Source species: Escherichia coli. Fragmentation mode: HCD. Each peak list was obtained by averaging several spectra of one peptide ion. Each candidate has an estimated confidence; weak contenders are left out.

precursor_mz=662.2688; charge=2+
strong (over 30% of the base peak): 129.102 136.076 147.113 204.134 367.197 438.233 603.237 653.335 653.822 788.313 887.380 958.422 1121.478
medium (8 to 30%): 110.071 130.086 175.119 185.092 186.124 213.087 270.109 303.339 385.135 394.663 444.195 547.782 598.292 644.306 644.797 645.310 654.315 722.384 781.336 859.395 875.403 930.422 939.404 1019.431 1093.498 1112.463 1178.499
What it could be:
1. DPGDSAEM(ox)MQAR | 0.45
2. DPGDSAEMM(ox)QAR | 0.40
Too few site-determining ions to place the modification firmly.
Protein: 23S rRNA (guanine(745)-N(1))-methyltransferase (rlmA, P36999)
Position in protein: 47-58
Protein's organism: Escherichia coli
Matched peaks for the first candidate:
- y(1), 175.12
- a(2), 185.09
- b(2), 213.09
- b(3), 270.11
- b(4), 385.14
- y(6), 781.34
- y(8)-64, 875.40
- y(8), 939.40